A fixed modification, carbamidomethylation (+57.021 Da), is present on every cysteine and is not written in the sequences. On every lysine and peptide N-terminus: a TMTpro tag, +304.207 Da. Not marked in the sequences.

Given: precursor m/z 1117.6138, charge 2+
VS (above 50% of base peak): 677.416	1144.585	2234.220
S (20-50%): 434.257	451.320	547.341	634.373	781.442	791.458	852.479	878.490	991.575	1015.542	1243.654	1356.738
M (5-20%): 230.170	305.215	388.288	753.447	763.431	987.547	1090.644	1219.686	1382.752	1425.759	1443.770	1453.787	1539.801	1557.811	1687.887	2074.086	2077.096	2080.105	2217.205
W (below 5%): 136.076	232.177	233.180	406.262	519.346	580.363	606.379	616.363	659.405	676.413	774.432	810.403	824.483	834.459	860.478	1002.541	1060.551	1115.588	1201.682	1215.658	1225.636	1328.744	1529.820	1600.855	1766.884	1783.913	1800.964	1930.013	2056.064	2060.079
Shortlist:
1. EISFAYEVLSNPEK [firm]
Mods: only the fixed ones | Molecular formula: C90[13C]14H162N18[15N]4O31 | Explained intensity: 90% | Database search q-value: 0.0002 | Protein match: DnaJ homolog subfamily A member 2 (Dnaja2, O35824) | Neutral mass: 2233.213 Da
Peak annotations:
- 136.076: immonium Y
- 305.215: intact tag
- 406.262: a1
- 434.257: b1
- 451.320: y1
- 519.346: a2
- 547.341: b2
- 580.363: y2
- 606.379: a3
- 616.363: b3-H2O
- 634.373: b3
- 659.405: y3-H2O
- 677.416: y3
- 753.447: a4
- 763.431: b4-H2O
- 774.432: y4-NH3
- 781.442: b4
- 791.458: y4
- 824.483: a5
- 852.479: b5
- 860.478: y5-H2O
- 878.490: y5
- 987.547: a6
- 991.575: y6
- 1015.542: b6
- 1090.644: y7
- 1144.585: b7
- 1201.682: y8-H2O
- 1215.658: a8
- 1219.686: y8
- 1225.636: b8-H2O
- 1243.654: b8
- 1328.744: a9
- 1356.738: b9
- 1382.752: y9
- 1425.759: b10-H2O
- 1443.770: b10
- 1453.787: y10
- 1529.820: a11
- 1539.801: b11-H2O
- 1557.811: b11
- 1600.855: y11
- 1687.887: y12
- 1766.884: b13-NH3
- 1783.913: b13
- 1800.964: y13
- 2234.220: precursor

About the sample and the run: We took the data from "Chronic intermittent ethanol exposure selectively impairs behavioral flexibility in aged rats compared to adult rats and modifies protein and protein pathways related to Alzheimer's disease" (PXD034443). Origin (species): Rattus norvegicus. Sample conditions: material: hippocampus; time: young adult (8 weeks old at start); tmt mix: ethanol gavage and water gavage rats; fraction: 3. The proteins underwent trypsin digestion. MS/MS acquired on Q Exactive HF.